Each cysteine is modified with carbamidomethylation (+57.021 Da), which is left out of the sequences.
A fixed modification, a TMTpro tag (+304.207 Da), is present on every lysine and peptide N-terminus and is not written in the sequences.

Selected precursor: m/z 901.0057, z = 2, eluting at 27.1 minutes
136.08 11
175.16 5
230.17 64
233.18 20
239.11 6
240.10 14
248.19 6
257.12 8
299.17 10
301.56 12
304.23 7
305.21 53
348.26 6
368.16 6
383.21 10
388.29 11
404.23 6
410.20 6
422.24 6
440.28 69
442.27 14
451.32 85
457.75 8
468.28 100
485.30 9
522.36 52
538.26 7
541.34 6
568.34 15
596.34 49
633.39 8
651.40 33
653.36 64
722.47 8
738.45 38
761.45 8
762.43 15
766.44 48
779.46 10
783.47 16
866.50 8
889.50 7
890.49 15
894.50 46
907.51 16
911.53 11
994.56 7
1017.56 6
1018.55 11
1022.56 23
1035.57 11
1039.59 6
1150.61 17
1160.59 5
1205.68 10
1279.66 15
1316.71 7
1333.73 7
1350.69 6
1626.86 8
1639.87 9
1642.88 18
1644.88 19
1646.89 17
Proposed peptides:
1) YQGLQQQEAK (99%)
PTMs: only the fixed ones
Formula: C67[13C]14H131N17[15N]4O24
Precursor error: -3.2 ppm
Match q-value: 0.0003
Protein match: Early endosome antigen 1 (Eea1, A0A8I6AIN6)
Taxon: Rattus norvegicus
Neutral mass: 1799.997 Da
Peaks accounted for: imm. Y at 136.08, internal QQ at 257.12, internal QGL at 299.17, tag ion at 305.21, a1 at 440.28, y1 at 451.32, b1 at 468.28, y2 at 522.36, a2 at 568.34, b2 at 596.34, y3-H2O at 633.39, y3 at 651.40, b3 at 653.36, a4 at 738.45, y4-H2O at 761.45, y4-NH3 at 762.43, b4 at 766.44, y4 at 779.46, a5 at 866.50, y5-H2O at 889.50, y5-NH3 at 890.49, b5 at 894.50, y5 at 907.51, a6 at 994.56, y6-H2O at 1017.56, y6-NH3 at 1018.55, b6 at 1022.56, y6 at 1035.57, b7 at 1150.61, y8 at 1205.68, b8 at 1279.66, y9-NH3 at 1316.71, y9 at 1333.73, b9 at 1350.69

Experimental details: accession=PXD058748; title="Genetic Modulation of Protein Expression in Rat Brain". Material from Rattus norvegicus was analysed. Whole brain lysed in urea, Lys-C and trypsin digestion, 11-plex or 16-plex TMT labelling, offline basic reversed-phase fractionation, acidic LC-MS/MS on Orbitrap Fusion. The sample: material: whole brain. The proteins underwent trypsin digestion. Recorded with HCD fragmentation (instrument: Orbitrap Fusion).